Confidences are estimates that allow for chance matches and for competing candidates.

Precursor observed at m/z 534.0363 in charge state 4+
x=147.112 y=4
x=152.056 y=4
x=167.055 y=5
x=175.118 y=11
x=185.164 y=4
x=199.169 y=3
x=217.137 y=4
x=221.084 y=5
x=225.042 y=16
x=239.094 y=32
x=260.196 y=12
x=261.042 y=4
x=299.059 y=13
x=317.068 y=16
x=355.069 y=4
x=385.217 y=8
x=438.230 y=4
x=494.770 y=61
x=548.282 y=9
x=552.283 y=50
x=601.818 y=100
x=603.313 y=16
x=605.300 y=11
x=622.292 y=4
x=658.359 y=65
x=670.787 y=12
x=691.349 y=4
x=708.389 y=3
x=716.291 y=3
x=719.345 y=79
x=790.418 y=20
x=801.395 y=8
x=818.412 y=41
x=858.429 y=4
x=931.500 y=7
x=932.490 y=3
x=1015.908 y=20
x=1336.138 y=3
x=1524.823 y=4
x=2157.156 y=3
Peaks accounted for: 175.12 y(1), 385.22 b(3), 438.23 y(8)++, 494.77 y(9)++, 548.28 b(4), 552.28 y(10)++, 601.82 y(11)++, 605.30 b(5), 658.36 b(12)++, 691.35 a(6), 719.35 b(6), 790.42 a(7), 801.40 b(7)-NH3, 818.41 b(7), 858.43 y(8)-NH3, 931.50 b(8)
Peptide call: RVEYGNVIVDLGRGEGIMR (prob. 99%)
Mods: none
Intensity explained: 71%
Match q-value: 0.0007
Order not fixed by the main ion series: R1-E3, R13-M18

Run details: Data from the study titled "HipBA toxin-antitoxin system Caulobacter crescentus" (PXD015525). The origin of the sample is Caulobacter vibrioides NA1000. The sample: strain: NA1000; material: cells; genotype: wild type; time: exponential phase; medium: PYE; extract: SCX fraction, IMAC phosphopeptide enrichment. Digested with trypsin. Mass spectrometer Q Exactive, fragmentation HCD.